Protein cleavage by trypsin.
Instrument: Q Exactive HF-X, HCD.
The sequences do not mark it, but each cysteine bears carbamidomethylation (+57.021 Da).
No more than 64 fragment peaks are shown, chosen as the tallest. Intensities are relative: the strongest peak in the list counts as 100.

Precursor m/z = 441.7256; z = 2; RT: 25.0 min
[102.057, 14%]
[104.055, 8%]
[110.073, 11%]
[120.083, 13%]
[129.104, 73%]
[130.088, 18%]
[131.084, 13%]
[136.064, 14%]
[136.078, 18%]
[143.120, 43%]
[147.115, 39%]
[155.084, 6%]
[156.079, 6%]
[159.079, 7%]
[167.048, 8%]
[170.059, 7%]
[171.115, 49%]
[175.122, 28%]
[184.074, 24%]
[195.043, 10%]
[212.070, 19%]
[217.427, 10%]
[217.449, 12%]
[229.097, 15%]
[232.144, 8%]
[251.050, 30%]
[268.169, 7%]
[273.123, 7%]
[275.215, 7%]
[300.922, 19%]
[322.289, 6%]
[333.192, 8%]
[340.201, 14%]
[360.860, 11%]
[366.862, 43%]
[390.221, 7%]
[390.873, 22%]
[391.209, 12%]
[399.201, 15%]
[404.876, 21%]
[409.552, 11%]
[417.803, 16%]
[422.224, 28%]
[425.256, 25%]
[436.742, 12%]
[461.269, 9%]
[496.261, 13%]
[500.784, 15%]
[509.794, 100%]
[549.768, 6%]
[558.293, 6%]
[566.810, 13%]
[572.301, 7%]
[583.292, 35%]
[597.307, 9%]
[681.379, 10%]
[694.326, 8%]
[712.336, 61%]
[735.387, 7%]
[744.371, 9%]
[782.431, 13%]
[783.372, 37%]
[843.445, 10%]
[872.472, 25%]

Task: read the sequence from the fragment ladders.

Precursor m/z 441.7256 at 2+ works out to 881.437 Da neutral mass.

y-ion series, C-terminus onward, starting at 19.018 (water plus a proton):
y1 175.122: +156.104 = R
y2 232.144: +57.022 = G
y3 333.192: +101.048 = T
y4 496.261: +163.069 = Y
y5 583.292: +87.031 = S
y6 712.336: +129.044 = E
y7 783.372: +71.036 = A
Last y ion to whole peptide (MH+): 99.07 = V

The match is VAESYTGR (calculated mass 881.424 Da).

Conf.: 99%
Marked peaks: y6 at 712.336; b2 at 171.115; a2 at 143.120; y7 at 783.372; y5 at 583.292; y1 at 175.122; imm Y at 136.078; imm E at 102.057; y4 at 496.261; y3 at 333.192; y6-H2O at 694.326; y2 at 232.144